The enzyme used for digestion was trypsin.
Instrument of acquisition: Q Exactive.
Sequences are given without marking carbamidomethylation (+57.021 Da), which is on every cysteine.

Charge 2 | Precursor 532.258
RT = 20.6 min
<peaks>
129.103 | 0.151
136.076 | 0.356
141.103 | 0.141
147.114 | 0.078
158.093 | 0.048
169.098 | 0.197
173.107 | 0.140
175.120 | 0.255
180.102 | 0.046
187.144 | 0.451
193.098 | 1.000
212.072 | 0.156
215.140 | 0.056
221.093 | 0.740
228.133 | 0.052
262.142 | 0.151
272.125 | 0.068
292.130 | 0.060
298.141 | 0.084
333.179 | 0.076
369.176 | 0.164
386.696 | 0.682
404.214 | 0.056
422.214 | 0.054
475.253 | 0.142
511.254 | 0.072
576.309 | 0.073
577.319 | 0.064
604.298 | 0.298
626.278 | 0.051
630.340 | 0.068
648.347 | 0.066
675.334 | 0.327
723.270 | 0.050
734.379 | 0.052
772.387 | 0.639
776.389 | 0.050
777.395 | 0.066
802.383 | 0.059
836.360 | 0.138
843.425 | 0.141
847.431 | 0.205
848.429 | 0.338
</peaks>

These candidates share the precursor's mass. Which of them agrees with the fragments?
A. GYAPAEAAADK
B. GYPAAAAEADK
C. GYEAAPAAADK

Option A, GYAPAEAAADK.

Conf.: 0.99
Assignments: {"193.098": "a2", "221.093": "b2", "386.696": "y8 2+", "772.387": "y8", "136.076": "Imm-Y", "675.334": "y7", "604.298": "y6", "169.098": "AP internal", "369.176": "APAE internal", "262.142": "y2", "129.103": "y1-H2O", "475.253": "y5", "141.103": "AP-CO internal", "843.425": "y9", "298.141": "PAE internal", "147.114": "y1", "333.179": "y3", "511.254": "PAEAAA internal", "272.125": "AEA internal", "292.130": "b3", "802.383": "b9", "404.214": "y4", "422.214": "y9 2+"}